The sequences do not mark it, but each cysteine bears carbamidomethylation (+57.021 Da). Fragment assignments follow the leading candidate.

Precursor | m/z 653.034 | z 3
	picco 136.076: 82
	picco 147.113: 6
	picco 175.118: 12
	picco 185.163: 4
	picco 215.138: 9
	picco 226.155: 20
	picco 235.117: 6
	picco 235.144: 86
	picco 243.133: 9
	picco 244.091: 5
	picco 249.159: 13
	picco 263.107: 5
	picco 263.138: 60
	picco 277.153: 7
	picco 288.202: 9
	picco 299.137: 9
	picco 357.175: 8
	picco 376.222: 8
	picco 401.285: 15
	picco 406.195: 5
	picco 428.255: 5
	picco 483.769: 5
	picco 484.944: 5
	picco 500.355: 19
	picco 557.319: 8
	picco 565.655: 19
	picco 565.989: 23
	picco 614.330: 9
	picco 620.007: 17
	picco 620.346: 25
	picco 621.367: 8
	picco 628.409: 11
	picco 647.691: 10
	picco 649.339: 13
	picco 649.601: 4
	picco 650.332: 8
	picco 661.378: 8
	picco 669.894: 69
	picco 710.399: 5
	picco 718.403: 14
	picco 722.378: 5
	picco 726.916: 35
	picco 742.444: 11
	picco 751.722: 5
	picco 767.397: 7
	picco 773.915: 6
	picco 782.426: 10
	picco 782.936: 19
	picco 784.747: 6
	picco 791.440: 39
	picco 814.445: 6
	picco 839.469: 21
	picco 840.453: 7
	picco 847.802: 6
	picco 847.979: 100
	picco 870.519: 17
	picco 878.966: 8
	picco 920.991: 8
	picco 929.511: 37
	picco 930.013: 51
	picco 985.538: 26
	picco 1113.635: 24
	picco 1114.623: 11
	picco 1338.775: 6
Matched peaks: 175.118 (y(1)+ +R); 288.202 (y(2)+ +L); 401.285 (y(3)+ +I); 500.355 (y(4)+ +V); 628.409 (y(5)+ +Q); 870.519 (y(7)+ +QN); 985.538 (y(8)+ +D); 1113.635 (y(9)+ +K); 557.319 (y(9)++); 621.367 (y(10)++ +K); 1338.775 (y(11)+ +P); 669.894 (y(11)++); 726.916 (y(12)++ +N); 791.440 (y(13)++ +E); 847.979 (y(14)++ +L); 565.655 (y(14)+++); 929.511 (y(15)++ +Y); 620.007 (y(15)+++); 263.138 (b(2)+ +VY); 376.222 (b(3)+ +L); 661.378 (y(11)-NH3++); 718.403 (y(12)-NH3++); 782.426 (y(13)-H2O++); 839.469 (y(14)-NH3++); 920.991 (y(15)-NH3++); 235.144 (a(2)+); 215.138 (internal-LE-CO); 226.155 (internal-PK); 243.133 (internal-LE); 244.091 (internal-EN); 249.159 (internal-YL-CO); 277.153 (internal-YL); 357.175 (internal-LEN); 406.195 (internal-YLE); 136.076 (imm(Y)); 565.989 (y(14)+++ isotope); 620.346 (y(15)+++ isotope); 930.013 (y(15)++ isotope)
ID: VYLENPKKDQNQVILR
Match confidence: 99%
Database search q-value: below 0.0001
Source protein: Lipoprotein (BATR1942_21055, A0ABM5M4P2)
Location: 74-89
Taxon: Bacillus atrophaeus
Neutral mass: 1956.080 Da
Order taken from the database: Q10-N11

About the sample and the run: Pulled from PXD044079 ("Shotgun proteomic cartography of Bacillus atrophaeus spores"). The origin of the sample is Bacillus atrophaeus ATCC 9372. Conditions of this sample: strain: ATCC 9372; material: spores; extract: SDS-PAGE single band, trypsin digest. Proteolysis: trypsin. Acquired on Q Exactive HF.